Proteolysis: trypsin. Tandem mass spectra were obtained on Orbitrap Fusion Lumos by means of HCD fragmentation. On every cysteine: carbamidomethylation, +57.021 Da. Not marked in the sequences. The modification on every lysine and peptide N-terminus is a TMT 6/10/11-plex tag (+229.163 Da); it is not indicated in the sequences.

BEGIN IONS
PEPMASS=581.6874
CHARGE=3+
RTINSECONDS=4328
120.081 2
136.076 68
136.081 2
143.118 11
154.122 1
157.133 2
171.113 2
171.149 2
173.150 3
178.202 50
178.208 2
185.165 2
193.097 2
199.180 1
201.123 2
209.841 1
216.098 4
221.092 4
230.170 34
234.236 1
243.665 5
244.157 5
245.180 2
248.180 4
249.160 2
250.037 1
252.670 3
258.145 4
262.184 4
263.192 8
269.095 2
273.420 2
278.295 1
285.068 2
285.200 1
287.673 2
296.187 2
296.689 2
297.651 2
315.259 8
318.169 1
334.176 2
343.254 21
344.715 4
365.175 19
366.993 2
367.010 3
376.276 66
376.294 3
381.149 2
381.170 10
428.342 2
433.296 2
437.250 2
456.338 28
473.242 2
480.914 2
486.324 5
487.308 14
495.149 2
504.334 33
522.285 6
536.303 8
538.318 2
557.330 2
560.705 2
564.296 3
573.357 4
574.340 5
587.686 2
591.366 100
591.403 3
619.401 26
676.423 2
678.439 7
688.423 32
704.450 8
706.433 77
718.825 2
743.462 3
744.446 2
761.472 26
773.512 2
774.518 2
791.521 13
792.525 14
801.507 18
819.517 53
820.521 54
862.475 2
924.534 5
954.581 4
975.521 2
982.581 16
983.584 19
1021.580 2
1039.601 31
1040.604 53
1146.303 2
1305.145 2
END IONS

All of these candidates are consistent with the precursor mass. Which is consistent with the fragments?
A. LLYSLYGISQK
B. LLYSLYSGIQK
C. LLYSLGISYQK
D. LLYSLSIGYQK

LLYSLYGISQK, listed as A. Match counts for b and y ions: 15 for A, 11 for B, 9 for C and 9 for D.

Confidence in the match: 99%
Peak labels: 136.076 is immonium Y, 143.118 is GI-CO internal, 171.113 is GI internal, 193.097 is YG-CO internal, 201.123 is SL internal, 216.098 is SQ internal, 221.092 is YG internal, 230.170 is cleaved tag, 244.157 is y(2)-NH3++, 252.670 is y(2)++, 258.145 is GIS internal, 287.673 is y(3)-NH3++, 296.187 is y(3)++, 315.259 is a(1), 334.176 is LYG internal, 343.254 is b(1), 376.276 is y(1), 428.342 is a(2), 456.338 is b(2), 486.324 is y(2)-H2O, 487.308 is y(2)-NH3, 504.334 is y(2), 573.357 is y(3)-H2O, 574.340 is y(3)-NH3, 591.366 is y(3), 591.403 is a(3), 619.401 is b(3), 678.439 is a(4), 688.423 is b(4)-H2O, 704.450 is y(4), 706.433 is b(4), 743.462 is y(5)-H2O, 744.446 is y(5)-NH3, 761.472 is y(5), 791.521 is a(5), 801.507 is b(5)-H2O, 819.517 is b(5), 820.521 is b(5) isotope, 924.534 is y(6), 954.581 is a(6), 982.581 is b(6), 983.584 is b(6) isotope, 1039.601 is b(7)